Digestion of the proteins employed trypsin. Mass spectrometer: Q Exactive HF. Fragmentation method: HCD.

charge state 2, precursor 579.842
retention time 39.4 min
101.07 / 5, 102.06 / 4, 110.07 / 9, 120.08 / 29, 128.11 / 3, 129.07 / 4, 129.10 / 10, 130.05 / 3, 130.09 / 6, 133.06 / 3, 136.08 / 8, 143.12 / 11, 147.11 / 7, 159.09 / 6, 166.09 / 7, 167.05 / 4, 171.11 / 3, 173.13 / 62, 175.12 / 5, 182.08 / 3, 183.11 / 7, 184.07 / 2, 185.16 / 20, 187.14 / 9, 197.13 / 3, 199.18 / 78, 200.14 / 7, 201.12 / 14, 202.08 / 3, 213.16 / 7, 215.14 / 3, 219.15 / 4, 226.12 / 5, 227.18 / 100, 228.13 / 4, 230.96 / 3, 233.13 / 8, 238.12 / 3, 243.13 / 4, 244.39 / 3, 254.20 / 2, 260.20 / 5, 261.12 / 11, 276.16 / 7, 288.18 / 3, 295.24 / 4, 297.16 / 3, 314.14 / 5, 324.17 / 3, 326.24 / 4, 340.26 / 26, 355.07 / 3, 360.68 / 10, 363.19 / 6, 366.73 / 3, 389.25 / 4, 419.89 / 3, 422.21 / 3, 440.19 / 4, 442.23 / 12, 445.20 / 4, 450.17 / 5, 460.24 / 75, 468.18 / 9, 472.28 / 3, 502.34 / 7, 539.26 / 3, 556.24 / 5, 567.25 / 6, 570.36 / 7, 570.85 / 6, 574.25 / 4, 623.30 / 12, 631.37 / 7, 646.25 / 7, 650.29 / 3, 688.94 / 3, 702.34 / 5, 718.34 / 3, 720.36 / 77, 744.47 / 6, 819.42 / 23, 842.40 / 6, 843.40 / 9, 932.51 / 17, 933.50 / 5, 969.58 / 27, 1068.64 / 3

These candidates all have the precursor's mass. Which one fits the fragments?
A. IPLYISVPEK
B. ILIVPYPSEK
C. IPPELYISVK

Which one? B, ILIVPYPSEK. For the b and y ions, the match counts are 3 for A, 11 for B and 1 for C.

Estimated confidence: confident
Annotated peaks:
102.06 Imm-E
129.10 y_1-H2O
130.09 y_1-NH3
136.08 Imm-Y
147.11 y_1
185.16 int(IV-CO)
197.13 int(VP)
199.18 a_2
213.16 int(IV)
227.18 b_2
233.13 int(PY-CO)
261.12 int(PY)
276.16 y_2
314.14 int(PSE)
326.24 int(LIV)
340.26 b_3
360.68 y_6++
363.19 y_3
442.23 y_4-H2O
460.24 y_4
574.25 int(PYPSE)
623.30 y_5
702.34 y_6-H2O
720.36 y_6
819.42 y_7
932.51 y_8